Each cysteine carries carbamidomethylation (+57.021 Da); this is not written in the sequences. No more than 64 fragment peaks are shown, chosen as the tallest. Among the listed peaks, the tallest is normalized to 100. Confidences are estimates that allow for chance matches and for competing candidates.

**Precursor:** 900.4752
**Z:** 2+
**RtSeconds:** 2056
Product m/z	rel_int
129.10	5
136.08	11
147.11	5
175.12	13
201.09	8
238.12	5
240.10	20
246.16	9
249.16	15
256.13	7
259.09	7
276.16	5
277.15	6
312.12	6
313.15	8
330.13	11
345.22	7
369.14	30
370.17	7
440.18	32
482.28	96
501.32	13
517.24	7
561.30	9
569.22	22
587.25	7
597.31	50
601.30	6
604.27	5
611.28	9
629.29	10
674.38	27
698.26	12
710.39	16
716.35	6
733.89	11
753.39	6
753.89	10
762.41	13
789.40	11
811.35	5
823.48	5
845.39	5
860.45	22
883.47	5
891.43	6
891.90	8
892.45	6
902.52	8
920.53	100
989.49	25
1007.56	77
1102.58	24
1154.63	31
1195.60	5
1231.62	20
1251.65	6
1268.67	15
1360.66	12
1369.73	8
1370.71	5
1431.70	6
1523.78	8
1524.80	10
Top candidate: LYGPTNFSPIIN(+0.98)HVAR, 99%
Modified residues: deamidation on N12
Elemental formula: C83H126N22O23
Cleavages seen: 14 of 15
Protein match: Copine-3 (CPNE3, O75131)
Position in protein: 391-406
Annotated peaks: Imm-Y = 136.08; y1 = 175.12; GPT-H2O internal = 238.12; y2 = 246.16; a2 = 249.16; GPT internal = 256.13; b2 = 277.15; PTN internal = 313.15; y3 = 345.22; GPTN internal = 370.17; y4 = 482.28; y5 = 597.31; b6-NH3 = 629.29; y6 = 710.39; y13 2+ = 733.89; y14-H2O 2+ = 753.39; y14-NH3 2+ = 753.89; y14 2+ = 762.41; y7 = 823.48; y8 = 920.53; y9 = 1007.56; y10 = 1154.63; y11-NH3 = 1251.65; y11 = 1268.67; y12 = 1369.73

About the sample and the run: The analysed material came from Homo sapiens. The sample: run type: fraction series; strain: MHCC97H; material: cells; health: hepatocellular carcinoma; method: Q Exactive, data-dependent LC-MS/MS; fraction: fraction 12. Ions fragmented via HCD.